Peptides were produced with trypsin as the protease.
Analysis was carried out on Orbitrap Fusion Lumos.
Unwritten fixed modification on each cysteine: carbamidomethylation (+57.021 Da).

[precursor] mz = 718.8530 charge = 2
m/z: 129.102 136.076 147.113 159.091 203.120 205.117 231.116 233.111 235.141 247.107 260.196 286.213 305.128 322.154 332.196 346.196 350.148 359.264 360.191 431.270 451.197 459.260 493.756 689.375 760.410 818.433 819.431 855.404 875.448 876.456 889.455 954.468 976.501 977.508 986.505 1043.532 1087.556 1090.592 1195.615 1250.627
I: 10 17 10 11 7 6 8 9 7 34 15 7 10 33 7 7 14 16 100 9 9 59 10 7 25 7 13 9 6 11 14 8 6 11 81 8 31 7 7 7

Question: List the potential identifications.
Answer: WYTPEACLQLR (99%)

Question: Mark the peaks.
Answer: 136.08 (immonium Y), 159.09 (immonium W), 322.15 (a2+), 350.15 (b2+), 451.20 (b3+), 493.76 (y8++), 689.38 (y5+), 760.41 (y6+), 889.46 (y7+), 986.51 (y8+), 1087.56 (y9+), 1250.63 (y10+)

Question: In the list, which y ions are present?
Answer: y5, y6, y7, y8, y9 and y10.